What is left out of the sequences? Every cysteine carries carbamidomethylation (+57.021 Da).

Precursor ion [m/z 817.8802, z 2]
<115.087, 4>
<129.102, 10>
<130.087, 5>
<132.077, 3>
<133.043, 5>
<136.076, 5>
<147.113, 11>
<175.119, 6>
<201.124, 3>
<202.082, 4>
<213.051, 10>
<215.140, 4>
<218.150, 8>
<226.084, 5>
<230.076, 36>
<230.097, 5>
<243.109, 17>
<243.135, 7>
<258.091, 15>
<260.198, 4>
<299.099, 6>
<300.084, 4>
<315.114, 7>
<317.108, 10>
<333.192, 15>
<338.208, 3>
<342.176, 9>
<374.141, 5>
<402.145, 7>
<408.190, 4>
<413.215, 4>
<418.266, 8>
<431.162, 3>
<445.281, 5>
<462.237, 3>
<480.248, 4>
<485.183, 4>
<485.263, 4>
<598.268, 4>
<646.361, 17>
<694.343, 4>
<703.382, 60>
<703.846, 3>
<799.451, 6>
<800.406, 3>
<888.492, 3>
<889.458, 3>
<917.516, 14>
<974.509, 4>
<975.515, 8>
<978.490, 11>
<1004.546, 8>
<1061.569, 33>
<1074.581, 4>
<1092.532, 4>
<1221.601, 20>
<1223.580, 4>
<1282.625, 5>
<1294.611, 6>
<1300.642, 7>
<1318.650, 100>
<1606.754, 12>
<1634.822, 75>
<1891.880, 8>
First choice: NDSPCGSTIGPMLSAK
Confidence in the match: almost certain
PTMs: only the fixed ones | Calculated monoisotopic mass: 1633.7440 Da | Matched intensity: 60% | Cleavages seen: 11 of 15 | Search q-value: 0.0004 | From protein: aspartyl aminopeptidase (SMACR_08078, A0A8S8ZSI8) | Residues: 472-487 | Species: Sordaria macrospora | Neutral mass: 1633.746 Da | Residues the ladder does not order: N1-D2, T8-I9, P11-M12, L13-S14
Labelled peaks: 129.102 is y1-H2O; 130.087 is y1-NH3; 133.043 is imm. C(cam); 147.113 is y1; 201.124 is y2-NH3; 202.082 is a2; 213.051 is b2-NH3; 215.140 is internal-TI; 218.150 is y2; 230.076 is b2; 230.097 is internal-PC-CO; 258.091 is internal-PC; 299.099 is b3-H2O; 300.084 is b3-NH3; 315.114 is internal-PCG; 317.108 is b3; 402.145 is internal-SPCG; 418.266 is y4; 646.361 is y6; 694.343 is y14-H2O++; 703.382 is y7; 917.516 is y9; 1004.546 is y10; 1061.569 is y11; 1221.601 is y12; 1300.642 is y13-H2O; 1318.650 is y13

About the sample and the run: Taxon: Sordaria macrospora. Sample details: material: mycelium; medium: Sordaria Westergaard's medium with 50 nM biotin and 40 mg/L arginine; time: 4 days growth; treatment: biotin boost 10 µM, 30 min; extract: biotin affinity purification (Strep-Tactin). The protease here was trypsin. Mass spectrometer used: Q Exactive HF. Fragment peaks have been charge-reduced to 1+ wherever their charge could be determined.